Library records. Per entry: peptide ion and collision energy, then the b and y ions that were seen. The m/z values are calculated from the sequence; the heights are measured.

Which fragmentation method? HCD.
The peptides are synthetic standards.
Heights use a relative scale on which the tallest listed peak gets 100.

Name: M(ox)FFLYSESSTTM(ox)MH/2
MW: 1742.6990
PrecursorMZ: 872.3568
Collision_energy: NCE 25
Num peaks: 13
156.077 32 y1
295.111 66 b2
442.180 100 b3
555.264 35 b4
718.327 19 b5
723.280 12 y6
805.359 8 b6
810.312 20 y7
939.355 14 y8
1026.387 66 y9
1189.450 76 y10
1302.534 42 y11
1449.603 33 y12

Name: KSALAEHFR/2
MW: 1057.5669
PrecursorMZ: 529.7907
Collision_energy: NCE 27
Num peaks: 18
175.119 12 y1
216.134 11 b2
287.171 4 b3
322.187 7 y2
386.709 3 y6 2+
400.255 9 b4
422.227 13 y7 2+
459.246 16 y3
465.743 40 y8 2+
471.293 6 b5
588.289 21 y4
600.335 7 b6
659.326 46 y5
737.394 3 b7
772.410 25 y6
843.447 45 y7
884.462 4 b8
930.479 100 y8

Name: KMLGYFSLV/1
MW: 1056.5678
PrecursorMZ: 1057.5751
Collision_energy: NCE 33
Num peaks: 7
260.143 27 b2
373.227 55 b3
430.248 40 b4
593.312 100 b5
740.380 69 b6
827.412 95 b7
940.496 76 b8

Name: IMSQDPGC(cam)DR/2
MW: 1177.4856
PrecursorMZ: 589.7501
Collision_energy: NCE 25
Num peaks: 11
175.119 5 y1
245.132 28 b2
332.164 6 b3
467.688 12 y8 2+
533.208 15 y9 2+
575.249 13 b5
604.251 60 y5
719.278 25 y6
847.336 6 y7
934.368 100 y8
1065.409 12 y9

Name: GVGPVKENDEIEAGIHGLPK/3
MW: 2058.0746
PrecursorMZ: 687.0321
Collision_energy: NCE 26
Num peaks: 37
147.113 3 y1
157.097 8 b2
214.119 4 b3
244.166 49 y2
276.169 3 y5 2+
332.711 3 y6 2+
361.221 12 y7 2+
396.740 32 y8 2+
410.240 3 b5
414.271 18 y4
448.727 5 b9 2+
461.261 28 y9 2+
513.249 37 b10 2+
517.803 17 y10 2+
551.330 25 y5
569.791 18 b11 2+
634.312 27 b12 2+
664.414 10 y6
667.377 3 b7
669.830 11 b13 2+
698.341 10 b14 2+
721.436 71 y7
792.473 65 y8
823.413 18 b16 2+
825.428 4 y15 2+
851.923 24 b17 2+
874.963 2 y16 2+
896.447 20 b9
908.465 74 b18 2+
921.515 83 y9
952.000 33 y18 2+
956.992 3 b19 2+
1025.490 100 b10
1034.599 18 y10
1138.574 21 b11
1267.616 9 b12
1395.675 5 b14

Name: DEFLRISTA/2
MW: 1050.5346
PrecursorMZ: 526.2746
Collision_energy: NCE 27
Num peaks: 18
191.103 25 y2
245.077 72 b2
278.135 5 y3
331.169 1 b5 2+
387.711 1 b6 2+
391.219 1 y4
392.145 18 b3
404.240 11 y7 2+
431.227 3 b7 2+
481.751 1 b8 2+
505.229 1 b4
547.320 30 y5
660.404 51 y6
661.330 14 b5
774.414 17 b6
807.472 100 y7
861.446 30 b7
962.494 10 b8

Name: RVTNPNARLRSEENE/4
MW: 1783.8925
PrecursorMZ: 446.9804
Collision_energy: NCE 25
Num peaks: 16
148.060 8 y1
179.116 1 b3 2+
256.177 8 b2
262.103 1 y2
357.224 8 b3
393.567 1 b10 3+
406.534 1 y10 3+
422.578 1 b11 3+
438.885 2 y11 3+
465.592 3 b12 3+
471.267 27 b4
508.606 21 b13 3+
546.620 100 b14 3+
552.276 2 y9 2+
609.297 1 y10 2+
657.823 4 y11 2+

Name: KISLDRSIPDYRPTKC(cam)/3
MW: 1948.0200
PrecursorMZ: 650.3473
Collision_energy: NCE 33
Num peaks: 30
179.048 32 y1
242.186 5 b2
307.143 3 y2
329.218 1 b3
357.219 1 b6 2+
400.735 3 b7 2+
412.708 41 y6 2+
457.277 4 b8 2+
505.244 6 y4
518.748 10 y8 2+
557.329 1 b5
563.317 2 b10 2+
661.345 2 y5
696.856 12 y11 2+
713.430 1 b6
722.899 2 b12 2+
754.370 4 y12 2+
800.462 3 b7
810.912 6 y13 2+
821.949 10 b14 2+
824.408 47 y6
854.428 100 y14 2+
885.997 10 b15 2+
910.970 48 y15 2+
913.547 4 b8
939.435 4 y7
1036.488 17 y8
1125.626 18 b10
1149.572 1 y9
1236.604 1 y10

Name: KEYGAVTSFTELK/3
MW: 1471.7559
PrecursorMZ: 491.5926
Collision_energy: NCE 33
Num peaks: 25
147.113 15 y1
211.108 1 b3 2+
239.618 1 b4 2+
245.647 1 y4 2+
258.145 13 b2
260.197 39 y2
275.137 1 b5 2+
319.181 4 y5 2+
324.671 1 b6 2+
362.697 1 y6 2+
389.239 11 y3
413.221 2 y7 2+
478.230 11 b4
490.287 48 y4
542.769 1 b10 2+
549.267 100 b5
607.290 1 b11 2+
637.356 42 y5
648.335 41 b6
724.388 50 y6
749.383 4 b7
825.435 33 y7
836.415 2 b8
924.504 1 y8
983.483 1 b9

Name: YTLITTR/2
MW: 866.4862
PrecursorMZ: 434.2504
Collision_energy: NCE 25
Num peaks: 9
175.119 3 y1
265.118 27 b2
276.167 3 y2
302.195 3 y5 2+
352.719 1 y6 2+
377.214 30 y3
490.298 44 y4
603.382 100 y5
704.430 33 y6

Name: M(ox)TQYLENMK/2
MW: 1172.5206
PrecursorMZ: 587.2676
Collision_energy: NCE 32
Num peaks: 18
147.113 26 y1
249.090 40 b2
261.123 3 y4 2+
278.153 24 y2
317.665 2 y5 2+
377.149 25 b3
392.196 47 y3
399.197 2 y6 2+
463.226 1 y7 2+
513.750 1 y8 2+
521.239 64 y4
540.212 9 b4
634.323 78 y5
653.296 1 b5
782.339 1 b6
797.386 100 y6
925.445 38 y7
1026.492 19 y8

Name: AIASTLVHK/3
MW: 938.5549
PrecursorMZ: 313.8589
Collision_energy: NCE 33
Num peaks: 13
147.113 17 y1
185.128 22 b2
248.666 2 y4 2+
256.166 2 b3
284.172 100 y2
299.190 5 y5 2+
342.706 4 y6 2+
378.224 2 y7 2+
383.240 35 y3
496.324 25 y4
597.372 17 y5
684.404 15 y6
755.441 3 y7

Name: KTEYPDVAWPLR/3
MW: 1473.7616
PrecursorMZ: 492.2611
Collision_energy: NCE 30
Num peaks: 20
175.119 16 y1
193.132 9 y3 2+
230.150 1 b2
286.171 4 y4 2+
288.203 4 y2
310.158 1 b5 2+
359.193 2 b3
367.671 2 b6 2+
385.256 100 y3
417.206 1 b7 2+
477.264 1 y8 2+
522.256 18 b4
571.335 72 y4
619.309 1 b5
642.372 47 y5
734.336 58 b6
741.441 5 y6
833.404 30 b7
856.468 3 y7
904.441 25 b8